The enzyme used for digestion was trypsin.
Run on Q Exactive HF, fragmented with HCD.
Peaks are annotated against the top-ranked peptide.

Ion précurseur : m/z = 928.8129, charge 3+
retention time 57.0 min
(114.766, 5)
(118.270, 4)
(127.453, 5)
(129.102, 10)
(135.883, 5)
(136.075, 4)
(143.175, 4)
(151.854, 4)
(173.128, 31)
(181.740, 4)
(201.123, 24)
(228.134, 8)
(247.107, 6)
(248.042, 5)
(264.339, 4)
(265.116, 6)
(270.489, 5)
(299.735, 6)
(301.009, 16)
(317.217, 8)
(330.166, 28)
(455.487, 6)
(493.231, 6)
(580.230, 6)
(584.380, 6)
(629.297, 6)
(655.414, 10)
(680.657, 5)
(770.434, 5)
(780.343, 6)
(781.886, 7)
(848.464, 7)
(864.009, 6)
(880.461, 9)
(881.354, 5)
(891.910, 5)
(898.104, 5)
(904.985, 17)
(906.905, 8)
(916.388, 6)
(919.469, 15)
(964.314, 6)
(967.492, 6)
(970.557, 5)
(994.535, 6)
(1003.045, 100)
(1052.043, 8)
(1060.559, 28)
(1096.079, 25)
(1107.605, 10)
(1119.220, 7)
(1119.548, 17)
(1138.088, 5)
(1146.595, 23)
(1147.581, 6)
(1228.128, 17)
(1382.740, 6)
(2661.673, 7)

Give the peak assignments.
ion	m/z
y3 +AVK	317.217
y6 +PAV	584.380
y7 +A	655.414
y8 +D	770.434
y9 +K(lac)	970.557
y10 +H	1107.605
y17++	904.985
y19++ +PV	1003.045
y20++ +D	1060.559
y21++ +A	1096.079
y22++ +T	1146.595
y23++ +Y	1228.128
b2 +TV	201.123
b3 +E	330.166
b4 +Y	493.231
b7 +TAD	780.343
y1-H2O	129.102
y19-NH3++	994.535
y20-NH3++	1052.043
y22-NH3++	1138.088
a2	173.128
internal YT-H2O	247.107
internal YT	265.116
Y immonium	136.075

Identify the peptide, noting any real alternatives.
TVEYTADPVNGFNAVVHK(lac)DAPAVAVK
Est. probability: 0.90

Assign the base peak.
The peak at m/z 1003.045 is assigned to y19++, which represents the last 19 residues (PVNGFNAVVHKDAPAVAVK), charge 2+.

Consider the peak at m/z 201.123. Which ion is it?
At m/z 201.123 the ion is b2, which denotes the first 2 residues (TV), charge 1+.